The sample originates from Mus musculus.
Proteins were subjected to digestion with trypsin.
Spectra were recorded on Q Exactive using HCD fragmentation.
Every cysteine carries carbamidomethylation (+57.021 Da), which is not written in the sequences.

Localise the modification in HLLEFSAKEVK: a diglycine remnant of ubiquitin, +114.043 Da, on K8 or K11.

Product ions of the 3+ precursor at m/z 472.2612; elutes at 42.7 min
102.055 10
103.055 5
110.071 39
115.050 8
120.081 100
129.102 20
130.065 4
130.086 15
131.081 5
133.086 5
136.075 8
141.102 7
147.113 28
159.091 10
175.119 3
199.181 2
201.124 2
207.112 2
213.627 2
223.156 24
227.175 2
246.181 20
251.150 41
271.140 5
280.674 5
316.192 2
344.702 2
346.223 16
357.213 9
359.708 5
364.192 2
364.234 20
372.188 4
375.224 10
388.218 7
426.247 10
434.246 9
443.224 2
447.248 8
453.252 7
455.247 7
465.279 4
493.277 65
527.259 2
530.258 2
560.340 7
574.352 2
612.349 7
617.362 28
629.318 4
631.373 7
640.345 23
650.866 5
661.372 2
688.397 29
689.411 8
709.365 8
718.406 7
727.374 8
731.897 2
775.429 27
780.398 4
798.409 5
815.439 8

K8 carries the modification: HLLEFSAK(gg)EVK. K8, not K11, is consistent with y1 at 147.113, y2 at 246.181 and y3 at 375.224.

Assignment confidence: 99%
Fragment annotation:
120.08 F immonium
493.28 b4
251.15 b2
110.07 H immonium
688.40 y5
147.11 y1
617.36 y4
775.43 y6
223.16 a2
640.35 b5
364.23 b3
129.10 y1-H2O
246.18 y2
346.22 b3-H2O
130.09 y1-NH3
102.06 E immonium
375.22 y3
357.21 y3-H2O
709.37 b6-H2O
727.37 b6
612.35 a5
388.22 y6²⁺
798.41 b7
780.40 b7-H2O
465.28 a4
372.19 internal K(gg)E
199.18 internal LL-CO
344.70 y5²⁺
530.26 internal SAK(gg)E
443.22 internal AK(gg)E
227.18 internal LL
364.19 b6²⁺